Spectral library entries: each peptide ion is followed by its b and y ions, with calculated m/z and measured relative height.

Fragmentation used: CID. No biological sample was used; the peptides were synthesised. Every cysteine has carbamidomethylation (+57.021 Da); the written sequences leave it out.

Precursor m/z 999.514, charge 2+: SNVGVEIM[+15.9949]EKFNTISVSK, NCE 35
* (333.213, 8) y3
* (358.172, 24) b4
* (420.245, 80) y4
* (457.241, 25) b5
* (512.295, 8) y9^2+
* (533.329, 20) y5
* (552.274, 11) b10^2+
* (586.283, 21) b6
* (634.377, 25) y6
* (650.334, 11) y11^2+
* (699.367, 76) b7
* (706.876, 8) y12^2+
* (733.353, 16) b13^2+
* (748.420, 46) y7
* (771.398, 44) y13^2+
* (820.932, 16) y14^2+
* (833.411, 50) b15^2+
* (846.403, 14) b8
* (849.443, 64) y15^2+
* (895.488, 100) y8
* (898.977, 62) y16^2+
* (926.461, 23) b17^2+
* (975.445, 25) b9
* (1023.583, 50) y9
* (1103.540, 18) b10
* (1152.626, 43) y10
* (1250.609, 19) b11
* (1299.661, 73) y11
* (1364.651, 13) b12
* (1412.745, 50) y12
* (1465.699, 23) b13
* (1541.788, 51) y13
* (1578.783, 45) b14
* (1640.856, 19) y14
* (1665.815, 17) b15
* (1697.878, 9) y15
* (1764.884, 12) b16
* (1851.916, 19) b17

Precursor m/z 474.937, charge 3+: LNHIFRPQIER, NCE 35
* (175.119, 6) y1
* (183.100, 2) b3^2+
* (209.126, 1) y3^2+
* (228.134, 4) b2
* (239.642, 1) b4^2+
* (273.156, 1) y4^2+
* (304.162, 4) y2
* (313.176, 1) b5^2+
* (321.682, 3) y5^2+
* (365.193, 17) b3
* (391.227, 7) b6^2+
* (399.733, 100) y6^2+
* (417.246, 2) y3
* (439.753, 2) b7^2+
* (473.267, 4) y7^2+
* (478.277, 1) b4
* (503.783, 1) b8^2+
* (529.809, 35) y8^2+
* (545.304, 1) y4
* (560.325, 1) b9^2+
* (598.338, 59) y9^2+
* (625.346, 6) b5
* (642.357, 14) y5
* (655.360, 7) y10^2+
* (781.447, 1) b6
* (878.500, 1) b7

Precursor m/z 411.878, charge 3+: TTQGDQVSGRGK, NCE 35
* (147.113, 2) y1
* (203.103, 11) b2
* (204.134, 2) y2
* (209.132, 2) y4^2+
* (252.648, 1) y5^2+
* (331.161, 1) b3
* (360.235, 1) y3
* (366.212, 10) y7^2+
* (388.183, 4) b4
* (423.725, 2) y8^2+
* (452.236, 21) y9^2+
* (504.289, 3) y5
* (516.265, 100) y10^2+
* (544.260, 1) b11^2+
* (566.789, 5) y11^2+
* (631.268, 3) b6
* (731.416, 1) y7
* (903.464, 1) y9

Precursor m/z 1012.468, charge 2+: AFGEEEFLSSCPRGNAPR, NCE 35
* (343.209, 6) y3
* (405.177, 2) b4
* (457.252, 6) y4
* (507.749, 4) y9^2+
* (514.273, 31) y5
* (534.219, 3) b5
* (551.265, 6) y10^2+
* (607.807, 7) y11^2+
* (663.262, 7) b6
* (670.374, 3) y6
* (681.341, 88) y12^2+
* (755.835, 1) b13^2+
* (767.427, 22) y7
* (784.346, 2) b14^2+
* (810.330, 100) b7
* (810.383, 100) y14^2+
* (841.367, 3) b15^2+
* (874.905, 9) y15^2+
* (903.415, 53) y16^2+
* (923.415, 13) b8
* (925.412, 4) b17^2+
* (927.458, 16) y8
* (976.950, 26) y17^2+
* (1097.479, 2) b10
* (1101.522, 13) y10
* (1214.606, 5) y11
* (1257.509, 1) b11
* (1361.674, 4) y12
* (1490.717, 2) y13
* (1510.663, 20) b13
* (1567.685, 4) b14
* (1619.760, 1) y14
* (1681.728, 12) b15
* (1748.802, 1) y15
* (1752.765, 20) b16
* (1805.823, 2) y16
* (1849.817, 8) b17

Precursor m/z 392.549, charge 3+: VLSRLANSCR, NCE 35
* (168.078, 1) y2^2+
* (175.119, 1) y1
* (211.594, 1) y3^2+
* (213.160, 12) b2
* (228.650, 1) b4^2+
* (268.616, 1) y4^2+
* (300.192, 1) b3
* (304.134, 1) y5^2+
* (320.711, 3) b6^2+
* (335.150, 1) y2
* (360.677, 1) y6^2+
* (377.732, 2) b7^2+
* (422.182, 2) y3
* (438.727, 1) y7^2+
* (456.293, 1) b4
* (482.243, 100) y8^2+
* (501.263, 1) b9^2+
* (536.225, 4) y4
* (538.785, 18) y9^2+
* (569.377, 1) b5
* (607.262, 1) y5
* (640.414, 1) b6
* (720.346, 1) y6
* (754.457, 1) b7